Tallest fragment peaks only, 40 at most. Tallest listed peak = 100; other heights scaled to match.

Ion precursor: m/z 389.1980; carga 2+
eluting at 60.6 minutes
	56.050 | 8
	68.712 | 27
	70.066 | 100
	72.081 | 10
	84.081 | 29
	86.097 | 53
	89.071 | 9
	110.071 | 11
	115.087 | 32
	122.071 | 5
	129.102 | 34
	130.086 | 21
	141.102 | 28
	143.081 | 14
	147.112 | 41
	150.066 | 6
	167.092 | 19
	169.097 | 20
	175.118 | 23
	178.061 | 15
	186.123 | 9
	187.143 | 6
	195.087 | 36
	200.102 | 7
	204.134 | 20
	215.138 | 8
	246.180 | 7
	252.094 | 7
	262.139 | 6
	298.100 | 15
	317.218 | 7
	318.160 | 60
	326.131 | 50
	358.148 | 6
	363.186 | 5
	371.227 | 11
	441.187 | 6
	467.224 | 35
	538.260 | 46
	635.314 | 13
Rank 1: AAPAYER
Match confidence: very high
Lower-ranked matches: nothing close
PTMs: none; Calculated monoisotopic mass: 776.3817 Da; Explained intensity: 38%; Protein match: RNA-binding motif protein 4.3 (rbm4.3, Q6NXC1); Position in protein: 207-213; Taxon: Danio rerio; Observed mass: 776.381 Da
Identified fragments:
imm(P)	70.066
a2	115.087
b2	143.081
y1	175.118
y5++	318.160
y3	467.224
y4	538.260
y5	635.314

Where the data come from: The material is from Danio rerio. The sample: material: whole brain homogenate. Proteolysis was carried out with trypsin. Note that the instrument was Q Exactive.